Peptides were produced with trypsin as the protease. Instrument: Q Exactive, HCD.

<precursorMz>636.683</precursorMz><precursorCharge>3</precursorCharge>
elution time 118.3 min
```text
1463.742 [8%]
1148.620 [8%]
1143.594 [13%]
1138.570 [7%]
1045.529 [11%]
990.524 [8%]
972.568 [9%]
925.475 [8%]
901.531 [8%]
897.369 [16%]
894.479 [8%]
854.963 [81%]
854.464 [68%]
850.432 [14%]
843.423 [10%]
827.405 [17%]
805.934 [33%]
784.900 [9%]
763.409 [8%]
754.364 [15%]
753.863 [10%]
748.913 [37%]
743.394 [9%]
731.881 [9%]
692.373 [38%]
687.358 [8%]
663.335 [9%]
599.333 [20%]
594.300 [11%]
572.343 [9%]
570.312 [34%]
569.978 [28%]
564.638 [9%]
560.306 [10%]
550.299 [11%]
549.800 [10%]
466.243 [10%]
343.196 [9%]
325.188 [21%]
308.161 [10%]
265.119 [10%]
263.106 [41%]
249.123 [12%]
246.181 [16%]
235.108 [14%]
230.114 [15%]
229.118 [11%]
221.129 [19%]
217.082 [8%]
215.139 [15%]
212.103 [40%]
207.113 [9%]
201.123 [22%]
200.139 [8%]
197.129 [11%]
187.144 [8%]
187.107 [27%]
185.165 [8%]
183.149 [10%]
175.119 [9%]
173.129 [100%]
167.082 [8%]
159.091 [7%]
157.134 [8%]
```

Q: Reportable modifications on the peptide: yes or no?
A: Nope.

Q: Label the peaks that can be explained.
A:
  159.091 W immonium
  173.129 a2+
  201.123 b2+
  246.181 y2+
  325.188 IPN internal
  549.800 y10++
  550.299 y10++ iso1
  560.306 y5+
  569.978 y15+++
  570.312 y15+++ iso1
  599.333 y11++
  692.373 y12++
  748.913 y13++
  805.934 y14++
  843.423 y8+
  854.464 y15++
  854.963 y15++ iso1

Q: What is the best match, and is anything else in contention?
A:
1. SIPNLWVVRPADANEVK (near certain, 99%)